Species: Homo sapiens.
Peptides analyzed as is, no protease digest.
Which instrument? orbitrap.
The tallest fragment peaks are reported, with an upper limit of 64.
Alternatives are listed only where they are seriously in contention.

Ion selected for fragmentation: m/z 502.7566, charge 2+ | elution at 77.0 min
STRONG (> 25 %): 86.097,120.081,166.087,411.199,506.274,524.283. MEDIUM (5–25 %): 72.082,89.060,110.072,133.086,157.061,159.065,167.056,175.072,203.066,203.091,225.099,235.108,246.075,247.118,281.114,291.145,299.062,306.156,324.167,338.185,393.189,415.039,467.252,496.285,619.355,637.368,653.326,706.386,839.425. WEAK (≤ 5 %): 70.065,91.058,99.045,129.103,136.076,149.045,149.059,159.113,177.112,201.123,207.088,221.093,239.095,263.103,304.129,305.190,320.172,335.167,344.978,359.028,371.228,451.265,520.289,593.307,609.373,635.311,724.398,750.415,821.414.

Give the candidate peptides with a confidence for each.
SVHSLISDF, 98%

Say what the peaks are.
immonium V (72.082); immonium L/I (86.097); immonium H (110.072); immonium F (120.081); a2 (159.113); y1 (166.087); int. SD-CO (175.072); int. SL (201.123); int. SD (203.066); int. HS-H2O (207.088); int. HS (225.099); y2-H2O (263.103); y2 (281.114); b3-H2O (306.156); int. HSL-H2O (320.172); b3 (324.167); int. HSL (338.185); b4-H2O (393.189); b4 (411.199); int. HSLI (451.265); a5 (496.285); b5-H2O (506.274); b5 (524.283); a6 (609.373); b6-H2O (619.355); b6 (637.368); b7-H2O (706.386); b7 (724.398); b8-H2O (821.414); b8 (839.425)

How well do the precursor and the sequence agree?
The error is +1.2 ppm, given a calculated m/z of 502.7560.